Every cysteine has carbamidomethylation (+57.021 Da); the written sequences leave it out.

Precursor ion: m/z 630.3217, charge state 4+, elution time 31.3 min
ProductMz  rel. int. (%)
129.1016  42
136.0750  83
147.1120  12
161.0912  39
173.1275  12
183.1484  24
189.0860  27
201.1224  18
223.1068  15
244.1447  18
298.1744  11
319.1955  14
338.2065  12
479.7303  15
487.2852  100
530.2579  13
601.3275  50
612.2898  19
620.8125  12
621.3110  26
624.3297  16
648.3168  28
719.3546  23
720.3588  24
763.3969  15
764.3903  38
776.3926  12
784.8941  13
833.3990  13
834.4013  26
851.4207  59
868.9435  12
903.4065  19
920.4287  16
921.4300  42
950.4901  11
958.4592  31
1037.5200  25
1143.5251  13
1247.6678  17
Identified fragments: 487.2852 (y5), 136.0750 (Imm-Y), 851.4207 (y8), 601.3275 (y6), 129.1016 (y1-H2O), 161.0912 (a2), 764.3903 (y7), 189.0860 (b2), 834.4013 (y8-NH3), 1037.5200 (y10), 244.1447 (y5++), 201.1224 (y2-NH3), 1247.6678 (y12), 624.3297 (y12++), 319.1955 (y3), 784.8941 (b14++), 1143.5251 (b10), 868.9435 (b16-H2O++), 147.1120 (y1), 950.4901 (y9), 298.1744 (int. PIS)
Peptide: TSETK(+43.01)HDTSLKPISVSYNPATAK [70%] or TSETKHDTSLK(+43.01)PISVSYNPATAK [5%]
Neutral mass: 2517.258 Da

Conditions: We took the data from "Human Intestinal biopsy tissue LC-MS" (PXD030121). The sample originates from Homo sapiens. Proteomic analysis of colon biopsy tissue from ulcerative colitis patients, comparing responders and non-responders to infliximab, and severe versus mild disease without infliximab history. The aim is to identify candidate drug targets and predictors of non-response to infliximab. Conditions of this sample: material: colon biopsy tissue; clinical group: severe ulcerative colitis; treatment: none (no infliximab history). The proteins underwent trypsin digestion. Fragmentation: HCD; instrument: Orbitrap Exploris 480.